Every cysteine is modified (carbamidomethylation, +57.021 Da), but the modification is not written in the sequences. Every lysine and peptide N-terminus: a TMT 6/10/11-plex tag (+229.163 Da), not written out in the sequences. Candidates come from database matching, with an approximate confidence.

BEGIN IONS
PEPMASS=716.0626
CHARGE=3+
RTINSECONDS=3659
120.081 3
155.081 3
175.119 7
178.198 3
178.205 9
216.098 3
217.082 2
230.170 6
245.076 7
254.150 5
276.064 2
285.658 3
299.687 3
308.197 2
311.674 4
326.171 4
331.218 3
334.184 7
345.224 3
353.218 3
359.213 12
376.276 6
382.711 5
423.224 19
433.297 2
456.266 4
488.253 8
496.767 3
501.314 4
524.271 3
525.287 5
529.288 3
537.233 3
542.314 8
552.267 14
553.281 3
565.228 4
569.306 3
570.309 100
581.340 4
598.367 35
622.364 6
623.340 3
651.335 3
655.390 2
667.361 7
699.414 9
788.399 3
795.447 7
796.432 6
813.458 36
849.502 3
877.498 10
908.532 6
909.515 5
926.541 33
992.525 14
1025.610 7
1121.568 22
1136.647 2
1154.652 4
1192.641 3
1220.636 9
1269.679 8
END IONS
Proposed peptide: EPNPPIDEVINTPGVVAR (0.99)
Formula: C92[13C]4H157N24[15N]O30
Theoretical neutral mass: 2145.1633 Da
Bond coverage: 14 of 17
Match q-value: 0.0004
Taxon: Mus musculus
Identified fragments:
ion	m/z
y1	175.119
y3	345.224
y5	501.314
y6	598.367
y6++	299.687
y7	699.414
y8	813.458
y9	926.541
y10	1025.610
y11	1154.652
y12	1269.679
b1	359.213
b2	456.266
b3	570.309
b4	667.361
b6	877.498
b7	992.525
b8	1121.568
b9	1220.636
y6-NH3	581.340
y8-H2O	795.447
y8-NH3	796.432
y9-H2O	908.532
y9-NH3	909.515
y11-H2O	1136.647
b3-NH3	553.281
a1	331.218
a3	542.314
a6	849.502
a9	1192.641
internal-PG	155.081
internal-NT	216.098
internal-DE-CO	217.082
internal-DE	245.076
internal-PGV	254.150
internal-PPI	308.197
internal-PID	326.171
internal-PGVV	353.218
internal-PPID	423.224
internal-PPIDE	552.267
internal-PPIDEV	651.335
whole tag	230.170

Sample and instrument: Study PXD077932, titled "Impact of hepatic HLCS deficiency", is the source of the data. The biological source of the sample is Mus musculus. Sample details: run type: fraction series; material: liver; genotype: Hlcs floxed; time: 24 h fasted; tmt mix: eGFP-injected control and iCre-injected Hlcs liver knockout; fraction: 19. For digestion, trypsin was used. Fragmentation was carried out by HCD, with Orbitrap Fusion Lumos as the instrument.